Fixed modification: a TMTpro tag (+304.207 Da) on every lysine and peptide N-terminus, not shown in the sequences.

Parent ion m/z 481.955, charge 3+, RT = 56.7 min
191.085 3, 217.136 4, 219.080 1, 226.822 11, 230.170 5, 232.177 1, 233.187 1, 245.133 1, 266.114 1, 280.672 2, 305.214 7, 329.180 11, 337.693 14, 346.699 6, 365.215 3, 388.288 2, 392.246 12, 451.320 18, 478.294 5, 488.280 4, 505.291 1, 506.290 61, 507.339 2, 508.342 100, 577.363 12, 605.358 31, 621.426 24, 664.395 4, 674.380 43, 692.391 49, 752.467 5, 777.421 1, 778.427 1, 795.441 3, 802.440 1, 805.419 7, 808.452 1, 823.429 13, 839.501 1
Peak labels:
m/z 451.320: y1 +K
m/z 508.342: y2 +G
m/z 621.426: y3 +L
m/z 752.467: y4 +M
m/z 839.501: y5 +S
m/z 392.246: b1 +S
m/z 506.290: b2 +N
m/z 605.358: b3 +V
m/z 692.391: b4 +S
m/z 823.429: b5 +M
m/z 488.280: b2-H2O
m/z 674.380: b4-H2O
m/z 805.419: b5-H2O
m/z 478.294: a2
m/z 577.363: a3
m/z 664.395: a4
m/z 795.441: a5
m/z 191.085: int SM-CO
m/z 217.136: int ML-CO
m/z 219.080: int SM
m/z 245.133: int ML
m/z 305.214: whole tag
Peptide call: SNVSMLGK (confidence 0.99)
Explained intensity: 86%
Precursor neutral mass: 1442.843 Da
Order taken from the database: none

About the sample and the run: The protein sample was treated with trypsin for digestion. What were the spectra measured on? Orbitrap Fusion Lumos.